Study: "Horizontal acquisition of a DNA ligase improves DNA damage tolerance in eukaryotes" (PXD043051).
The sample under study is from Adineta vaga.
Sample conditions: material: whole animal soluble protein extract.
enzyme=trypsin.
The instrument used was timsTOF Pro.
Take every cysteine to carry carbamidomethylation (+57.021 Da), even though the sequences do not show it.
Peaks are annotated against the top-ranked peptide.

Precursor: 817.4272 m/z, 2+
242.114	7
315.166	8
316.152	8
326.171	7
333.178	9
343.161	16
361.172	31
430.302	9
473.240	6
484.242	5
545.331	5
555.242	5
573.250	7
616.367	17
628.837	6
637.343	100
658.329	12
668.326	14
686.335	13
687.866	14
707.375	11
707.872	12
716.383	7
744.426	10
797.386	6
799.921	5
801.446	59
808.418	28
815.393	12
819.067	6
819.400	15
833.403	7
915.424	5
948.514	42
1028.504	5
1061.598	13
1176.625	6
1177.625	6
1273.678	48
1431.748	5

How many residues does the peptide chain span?
16 residues.

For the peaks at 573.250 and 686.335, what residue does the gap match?
Observed 113.085, residue mass 113.084, matched to leucine or isoleucine (L/I).

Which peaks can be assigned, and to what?
242.11 = b3-H2O | 326.17 = PDL internal | 333.18 = a4 | 343.16 = b4-H2O | 361.17 = b4 | 430.30 = y4 | 473.24 = PDLF internal | 545.33 = y5 | 555.24 = b6-H2O | 573.25 = b6 | 616.37 = y6 | 637.34 = y12++ | 668.33 = b7-H2O | 686.34 = b7 | 687.87 = y13++ | 707.38 = y14-H2O++ | 707.87 = y14-H2O++ 13C | 716.38 = y14++ | 744.43 = y7 | 801.45 = y8 | 808.42 = parent-H2O++ | 815.39 = b8-H2O | 833.40 = b8 | 948.51 = y9 | 1061.60 = y10 | 1176.63 = y11 | 1177.63 = y11 13C | 1273.68 = y12 | 1431.75 = y14

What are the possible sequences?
{"TTGTPDLFGQADAIVK": "99%"}